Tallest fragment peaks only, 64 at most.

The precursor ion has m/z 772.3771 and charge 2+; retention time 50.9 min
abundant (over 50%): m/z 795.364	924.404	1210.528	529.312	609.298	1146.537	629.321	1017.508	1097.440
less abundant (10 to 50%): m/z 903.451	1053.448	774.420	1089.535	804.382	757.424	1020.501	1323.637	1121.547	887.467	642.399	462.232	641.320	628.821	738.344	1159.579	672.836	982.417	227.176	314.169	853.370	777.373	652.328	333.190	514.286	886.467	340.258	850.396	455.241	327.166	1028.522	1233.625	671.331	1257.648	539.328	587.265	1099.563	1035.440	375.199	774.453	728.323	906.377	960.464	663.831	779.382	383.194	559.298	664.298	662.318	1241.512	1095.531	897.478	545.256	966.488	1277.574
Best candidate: AESPAAMEDLPVWK [99%]
PTMs: none
Elemental formula: C69H106N16O22S
Calculated monoisotopic mass: 1542.7388 Da
Intensity explained: 16%
Cleavages seen: 8 of 13
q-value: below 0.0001
Measured neutral mass: 1542.740 Da
Peak labels:
y2: 333.190
y4: 529.312
y11^2+: 628.821
y5: 642.399
y6: 757.424
y7: 886.467
y8: 1017.508
y10: 1159.579

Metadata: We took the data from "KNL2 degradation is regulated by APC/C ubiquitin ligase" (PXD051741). Organism: Arabidopsis thaliana. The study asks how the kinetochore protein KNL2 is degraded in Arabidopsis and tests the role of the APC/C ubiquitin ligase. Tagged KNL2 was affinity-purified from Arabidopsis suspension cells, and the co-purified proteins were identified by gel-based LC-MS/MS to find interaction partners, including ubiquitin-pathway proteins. Proteolysis was carried out with trypsin. Mass spectrometer: maXis.